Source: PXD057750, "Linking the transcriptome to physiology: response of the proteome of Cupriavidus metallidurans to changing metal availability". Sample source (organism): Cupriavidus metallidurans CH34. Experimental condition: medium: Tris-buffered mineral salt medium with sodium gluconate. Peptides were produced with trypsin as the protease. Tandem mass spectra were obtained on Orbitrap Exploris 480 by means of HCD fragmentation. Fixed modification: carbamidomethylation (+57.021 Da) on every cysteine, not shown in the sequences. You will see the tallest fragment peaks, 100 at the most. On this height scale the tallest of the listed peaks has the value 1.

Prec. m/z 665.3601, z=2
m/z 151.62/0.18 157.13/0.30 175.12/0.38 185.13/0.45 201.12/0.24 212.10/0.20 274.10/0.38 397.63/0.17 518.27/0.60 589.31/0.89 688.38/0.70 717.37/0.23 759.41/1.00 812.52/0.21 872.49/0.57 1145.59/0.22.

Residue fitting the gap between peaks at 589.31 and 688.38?
For a gap of 99.07, the match is valine (V), with residue mass 99.07.

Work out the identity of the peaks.
y1 175.12, y5 518.27, y6 589.31, y7 688.38, y8 759.41, y9 872.49, y12 1145.59, b2 185.13, a2 157.13, internal ASD 274.10

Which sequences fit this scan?
LASDALAVAGTANR
Chance of being right: 99%

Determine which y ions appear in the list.
y1, y5, y6, y7, y8, y9 and y12.

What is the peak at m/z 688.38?
m/z 688.38: y7, the last 7 residues (VAGTANR), charge 1+.

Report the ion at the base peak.
What appears at m/z 759.41 is y8, namely the last 8 residues (AVAGTANR), charge 1+.